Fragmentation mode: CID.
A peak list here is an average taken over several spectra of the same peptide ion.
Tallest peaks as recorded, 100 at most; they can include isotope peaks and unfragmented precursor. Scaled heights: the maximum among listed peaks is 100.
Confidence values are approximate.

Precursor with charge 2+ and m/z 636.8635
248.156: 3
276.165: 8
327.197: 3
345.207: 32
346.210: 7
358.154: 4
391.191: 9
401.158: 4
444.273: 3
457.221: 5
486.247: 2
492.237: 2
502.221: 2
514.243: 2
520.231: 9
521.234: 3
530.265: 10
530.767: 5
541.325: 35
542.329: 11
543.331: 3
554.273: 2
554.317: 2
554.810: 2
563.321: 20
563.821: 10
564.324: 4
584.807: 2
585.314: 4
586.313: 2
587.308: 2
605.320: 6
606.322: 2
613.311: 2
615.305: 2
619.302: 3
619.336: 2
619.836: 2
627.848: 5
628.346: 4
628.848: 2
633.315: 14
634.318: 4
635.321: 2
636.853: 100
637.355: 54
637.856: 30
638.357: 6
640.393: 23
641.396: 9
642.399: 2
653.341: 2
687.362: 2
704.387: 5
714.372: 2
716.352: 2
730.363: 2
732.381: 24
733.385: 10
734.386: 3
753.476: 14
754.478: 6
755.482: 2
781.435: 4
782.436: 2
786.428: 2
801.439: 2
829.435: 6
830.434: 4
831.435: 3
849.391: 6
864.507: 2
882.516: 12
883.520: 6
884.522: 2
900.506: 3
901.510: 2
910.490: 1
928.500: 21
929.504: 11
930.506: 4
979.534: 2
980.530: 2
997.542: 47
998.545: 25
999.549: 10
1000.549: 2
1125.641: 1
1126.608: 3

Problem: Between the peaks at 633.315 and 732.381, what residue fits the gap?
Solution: The residue mass of valine (V) is 99.068, which matches the gap of 99.066.

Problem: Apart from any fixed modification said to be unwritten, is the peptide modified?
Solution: No, nothing to report.

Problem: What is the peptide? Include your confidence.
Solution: FKDEIVPVPTK - 99%

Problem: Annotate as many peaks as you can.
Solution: 636.853 prec++, 637.355 prec++ isotope, 997.542 y9, 541.325 y5, 345.207 y3, 637.856 prec++ 2nd isotope, 998.545 y9 isotope, 732.381 b6, 640.393 y6, 928.500 b8, 563.321 y10++, 753.476 y7, 633.315 b5, 882.516 y8, 542.329 y5 isotope, 929.504 b8 isotope, 733.385 b6 isotope, 999.549 y9 2nd isotope, 563.821 y10++ isotope, 391.191 b3, 641.396 y6 isotope, 520.231 b4, 276.165 b2, 346.210 y3 isotope, 883.520 y8 isotope, 638.357 prec++ 3rd isotope, 754.478 y7 isotope, 605.320 a5, 829.435 b7, 627.848 prec-H2O++, 704.387 a6, 457.221 internal DEIV, 830.434 b7 isotope, 634.318 b5 isotope, 930.506 b8 2nd isotope, 628.346 prec-H2O++ isotope, 358.154 internal DEI, 564.324 y10++ 2nd isotope, 900.506 a8, 734.386 b6 2nd isotope, 521.234 b4 isotope, 248.156 y2, 327.197 y3-H2O, 831.435 b7 2nd isotope, 444.273 y4, 543.331 y5 2nd isotope, 628.848 prec-H2O++ 2nd isotope, 642.399 y6 2nd isotope, 714.372 b6-H2O, 884.522 y8 2nd isotope, 606.322 a5 isotope, 979.534 y9-H2O, 486.247 internal KDEI, 1000.549 y9 3rd isotope, 615.305 b5-H2O, 980.530 y9-H2O isotope, 755.482 y7 2nd isotope, 502.221 b4-H2O, 901.510 a8 isotope, 635.321 b5 2nd isotope, 492.237 a4, 554.317 y10-H2O++, 554.810 y10-H2O++ isotope, 801.439 a7, 864.507 y8-H2O, 910.490 b8-H2O, 1125.641 y10